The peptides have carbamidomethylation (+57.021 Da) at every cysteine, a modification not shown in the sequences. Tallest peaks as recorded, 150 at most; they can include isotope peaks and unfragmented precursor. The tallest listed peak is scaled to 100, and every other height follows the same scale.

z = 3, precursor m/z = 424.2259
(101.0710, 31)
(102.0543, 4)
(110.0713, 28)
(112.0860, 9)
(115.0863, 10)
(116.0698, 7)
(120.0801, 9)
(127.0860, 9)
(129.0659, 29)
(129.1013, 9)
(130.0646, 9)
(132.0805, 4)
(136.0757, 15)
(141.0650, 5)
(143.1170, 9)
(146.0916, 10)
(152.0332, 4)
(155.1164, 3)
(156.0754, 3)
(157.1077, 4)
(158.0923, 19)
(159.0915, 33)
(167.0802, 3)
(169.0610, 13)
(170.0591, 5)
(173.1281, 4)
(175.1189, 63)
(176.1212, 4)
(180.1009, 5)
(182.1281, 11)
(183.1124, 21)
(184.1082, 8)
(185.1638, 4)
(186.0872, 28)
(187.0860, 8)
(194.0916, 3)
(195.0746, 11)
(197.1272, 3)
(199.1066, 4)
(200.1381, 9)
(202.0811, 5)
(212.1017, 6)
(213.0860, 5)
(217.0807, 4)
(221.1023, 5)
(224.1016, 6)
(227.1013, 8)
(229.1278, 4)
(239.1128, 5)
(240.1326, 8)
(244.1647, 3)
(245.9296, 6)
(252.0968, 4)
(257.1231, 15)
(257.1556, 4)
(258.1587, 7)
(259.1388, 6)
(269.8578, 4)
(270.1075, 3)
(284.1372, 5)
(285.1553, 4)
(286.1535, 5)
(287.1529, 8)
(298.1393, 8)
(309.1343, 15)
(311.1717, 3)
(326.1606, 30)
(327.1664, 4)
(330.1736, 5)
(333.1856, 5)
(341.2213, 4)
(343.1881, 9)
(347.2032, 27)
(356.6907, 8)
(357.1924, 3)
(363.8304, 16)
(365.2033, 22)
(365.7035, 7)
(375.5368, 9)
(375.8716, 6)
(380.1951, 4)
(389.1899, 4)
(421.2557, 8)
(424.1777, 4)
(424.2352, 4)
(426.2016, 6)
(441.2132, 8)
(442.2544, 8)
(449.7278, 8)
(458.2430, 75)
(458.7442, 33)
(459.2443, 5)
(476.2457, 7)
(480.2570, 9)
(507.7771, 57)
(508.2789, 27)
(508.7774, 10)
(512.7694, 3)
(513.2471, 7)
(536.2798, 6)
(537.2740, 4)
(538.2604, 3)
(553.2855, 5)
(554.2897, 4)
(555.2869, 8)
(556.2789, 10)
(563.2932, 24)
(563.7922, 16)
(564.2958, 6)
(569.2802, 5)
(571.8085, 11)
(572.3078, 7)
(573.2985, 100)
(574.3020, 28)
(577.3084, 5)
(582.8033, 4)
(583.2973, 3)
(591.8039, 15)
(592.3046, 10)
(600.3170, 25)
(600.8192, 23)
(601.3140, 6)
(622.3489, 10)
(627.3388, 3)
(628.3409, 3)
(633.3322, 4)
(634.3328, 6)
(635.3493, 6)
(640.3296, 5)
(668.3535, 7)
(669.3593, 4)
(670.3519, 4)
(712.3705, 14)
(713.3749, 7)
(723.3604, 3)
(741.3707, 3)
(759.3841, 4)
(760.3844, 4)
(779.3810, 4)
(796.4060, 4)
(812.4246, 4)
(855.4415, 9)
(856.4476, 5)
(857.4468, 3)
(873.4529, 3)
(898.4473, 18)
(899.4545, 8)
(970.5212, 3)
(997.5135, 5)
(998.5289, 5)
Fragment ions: 175.1189 y1, 347.2032 y3, 476.2457 y4, 573.2985 y5, 287.1529 y5^2, 365.2033 y6^2, 458.2430 y7^2, 507.7771 y8^2, 571.8085 y9^2, 600.3170 y10^2, 129.0659 b2, 257.1231 b3, 157.1077 y1-H2O, 158.0923 y1-NH3, 258.1587 y2-H2O, 259.1388 y2-NH3, 330.1736 y3-NH3, 555.2869 y5-H2O, 712.3705 y6-NH3, 356.6907 y6-NH3^2, 898.4473 y7-NH3, 449.7278 y7-NH3^2, 997.5135 y8-NH3, 563.2932 y9-NH3^2, 591.8039 y10-NH3^2, 239.1128 b3-H2O, 101.0710 a2, 229.1278 a3, 186.0872 internal GQ, 199.1066 internal PE-CO, 227.1013 internal PE, 285.1553 internal GQV, 286.1535 internal VW, 298.1393 internal PEA, 343.1881 internal WR, 442.2544 internal VWR, 569.2802 internal WRPE, 102.0543 imm E, 112.0860 imm R-NH3, 159.0915 imm W, 176.1212 y1 iso1, 357.1924 y6-NH3^2 iso1, 365.7035 y6^2 iso1, 458.7442 y7^2 iso1, 459.2443 y7^2 iso2, 508.2789 y8^2 iso1, 508.7774 y8^2 iso2, 563.7922 y9-NH3^2 iso1, 564.2958 y9-NH3^2 iso2, 572.3078 y9^2 iso1, 574.3020 y5 iso1, 592.3046 y10-NH3^2 iso1, 600.8192 y10^2 iso1, 713.3749 y6-NH3 iso1, 899.4545 y7-NH3 iso1
Proposed peptides: {"AGQVWRPEATR": "99%"}
Mods: none; Elemental formula: C55H87N19O16; Error: -1.5 ppm; Backbone bonds with an ion: 9 of 10; Measured neutral mass: 1269.656 Da; Order taken from the database: A9-T10

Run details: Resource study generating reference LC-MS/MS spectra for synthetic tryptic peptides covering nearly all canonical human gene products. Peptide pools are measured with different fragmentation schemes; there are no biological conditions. Recorded for this sample: run type: standard. The data were collected using HCD fragmentation. Sample: chemically synthesised peptides.